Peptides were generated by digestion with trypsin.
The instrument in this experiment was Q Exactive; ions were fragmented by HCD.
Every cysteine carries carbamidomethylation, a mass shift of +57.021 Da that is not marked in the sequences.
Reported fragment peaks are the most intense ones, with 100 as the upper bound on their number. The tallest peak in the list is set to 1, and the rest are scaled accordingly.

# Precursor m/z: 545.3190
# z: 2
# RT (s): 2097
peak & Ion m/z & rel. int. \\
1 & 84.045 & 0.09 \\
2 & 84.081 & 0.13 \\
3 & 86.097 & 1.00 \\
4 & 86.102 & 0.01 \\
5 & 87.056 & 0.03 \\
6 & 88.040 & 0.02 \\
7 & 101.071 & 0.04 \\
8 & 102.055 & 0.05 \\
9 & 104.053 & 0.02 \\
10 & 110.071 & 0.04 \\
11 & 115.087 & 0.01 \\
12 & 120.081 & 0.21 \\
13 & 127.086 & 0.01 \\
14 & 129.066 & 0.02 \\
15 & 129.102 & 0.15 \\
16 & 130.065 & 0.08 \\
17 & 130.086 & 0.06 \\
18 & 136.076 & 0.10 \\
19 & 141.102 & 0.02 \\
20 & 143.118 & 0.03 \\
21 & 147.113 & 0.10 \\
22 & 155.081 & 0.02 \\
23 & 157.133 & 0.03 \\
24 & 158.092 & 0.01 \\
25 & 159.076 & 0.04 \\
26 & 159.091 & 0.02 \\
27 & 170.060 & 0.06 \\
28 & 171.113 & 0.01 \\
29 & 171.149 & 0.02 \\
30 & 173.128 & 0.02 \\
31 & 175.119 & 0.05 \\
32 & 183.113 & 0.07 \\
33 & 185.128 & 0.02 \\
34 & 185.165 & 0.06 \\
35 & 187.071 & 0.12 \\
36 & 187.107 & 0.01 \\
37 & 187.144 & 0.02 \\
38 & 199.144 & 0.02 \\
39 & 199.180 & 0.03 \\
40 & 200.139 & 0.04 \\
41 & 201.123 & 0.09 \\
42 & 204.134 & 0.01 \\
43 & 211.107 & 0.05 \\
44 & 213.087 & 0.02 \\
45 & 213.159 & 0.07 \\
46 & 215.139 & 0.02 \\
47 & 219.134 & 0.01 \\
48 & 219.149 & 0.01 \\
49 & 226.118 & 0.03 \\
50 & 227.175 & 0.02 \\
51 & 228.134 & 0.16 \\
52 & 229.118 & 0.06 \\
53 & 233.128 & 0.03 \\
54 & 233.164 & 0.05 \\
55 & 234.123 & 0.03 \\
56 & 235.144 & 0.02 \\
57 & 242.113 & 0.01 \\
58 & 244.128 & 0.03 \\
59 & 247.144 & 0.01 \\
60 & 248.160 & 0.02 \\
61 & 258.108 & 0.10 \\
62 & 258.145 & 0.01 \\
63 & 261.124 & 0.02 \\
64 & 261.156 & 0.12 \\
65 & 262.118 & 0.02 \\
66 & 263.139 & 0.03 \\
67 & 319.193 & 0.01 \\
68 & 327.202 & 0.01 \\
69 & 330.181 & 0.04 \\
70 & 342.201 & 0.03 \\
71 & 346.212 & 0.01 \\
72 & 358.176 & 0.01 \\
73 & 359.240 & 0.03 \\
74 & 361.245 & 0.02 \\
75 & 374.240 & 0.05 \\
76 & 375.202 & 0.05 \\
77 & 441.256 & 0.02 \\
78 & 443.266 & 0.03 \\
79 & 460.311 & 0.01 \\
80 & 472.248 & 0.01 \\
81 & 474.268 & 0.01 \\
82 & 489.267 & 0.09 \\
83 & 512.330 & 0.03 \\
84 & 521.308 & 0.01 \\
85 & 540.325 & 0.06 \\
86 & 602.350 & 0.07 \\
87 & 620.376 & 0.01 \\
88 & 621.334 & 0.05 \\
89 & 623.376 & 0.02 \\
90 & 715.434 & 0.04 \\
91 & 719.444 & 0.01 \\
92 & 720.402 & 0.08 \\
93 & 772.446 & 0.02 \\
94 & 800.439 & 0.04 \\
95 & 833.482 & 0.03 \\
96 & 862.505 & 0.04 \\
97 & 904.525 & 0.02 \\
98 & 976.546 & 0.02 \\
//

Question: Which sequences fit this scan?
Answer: INFLIDINK
Conf.: 99%
Not ruled out: none close

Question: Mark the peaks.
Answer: 86.097 = imm. L/I, 120.081 = imm. F, 228.134 = b2, 129.102 = y1-H2O, 84.081 = imm. K-NH3, 261.156 = y2, 147.113 = y1, 201.123 = internal-ID-CO, 489.267 = y4, 602.350 = y5, 130.086 = y1-NH3, 229.118 = internal-ID, 374.240 = y3, 375.202 = b3, 211.107 = b2-NH3, 862.505 = y7, 200.139 = a2, 715.434 = y6, 342.201 = internal-LID, 199.180 = internal-LI-CO, 244.128 = y2-NH3, 87.056 = imm. N, 234.123 = internal-NF-CO, 976.546 = y8, 262.118 = internal-NF, 88.040 = imm. D, 227.175 = internal-LI, 358.176 = b3-NH3

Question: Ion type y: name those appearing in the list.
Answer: y1, y2, y3, y4, y5, y6, y7 and y8.